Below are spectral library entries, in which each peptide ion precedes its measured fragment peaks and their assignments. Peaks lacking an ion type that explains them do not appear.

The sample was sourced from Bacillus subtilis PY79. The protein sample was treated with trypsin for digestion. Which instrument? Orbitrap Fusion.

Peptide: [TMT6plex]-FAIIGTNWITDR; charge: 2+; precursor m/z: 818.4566
158.093	8	y1-NH3
175.119	67	y1
230.171	86	intact tag
273.120	11	y2-NH3
290.149	6	y2
349.245	30	a1
374.167	9	y3-NH3
377.240	52	b1
420.282	18	a2
448.277	90	b2
459.200	9	GTNW internal
533.367	12	a3
561.362	63	b3
674.447	21	b4
731.469	17	b5
804.399	8	y6
832.515	7	b6
928.545	8	b7-H2O
946.561	37	b7
962.473	27	y8
1075.556	25	y9
1132.630	6	b8
1188.644	19	y10
1259.679	36	y11
1635.907	100	prec
Chance of being right: 99%

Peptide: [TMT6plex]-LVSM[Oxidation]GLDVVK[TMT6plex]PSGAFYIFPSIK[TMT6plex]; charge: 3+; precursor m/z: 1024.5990
230.171	100	intact tag
315.261	30	a1
343.256	45	b1
376.277	35	y1
414.329	14	a2
442.325	28	b2
489.362	12	y2
501.362	10	a3
529.357	16	b3
623.285	9	PSGAFY internal
669.416	10	b5-CH4SO
673.447	97	y4
820.516	45	y5
897.527	50	b7-CH4SO
933.599	10	y6
961.526	11	b7
996.596	19	b8-CH4SO
1095.664	22	b9-CH4SO
1452.924	42	b10-CH4SO
1516.922	9	b10
1555.874	13	y12
1694.031	8	b13-CH4SO
1765.069	17	b14-CH4SO
1912.134	43	b15-CH4SO
1976.130	8	b15
2075.199	31	b16-CH4SO
2111.260	13	y15
2188.283	16	b17-CH4SO
2335.356	8	b18-CH4SO
Chance of being right: 99%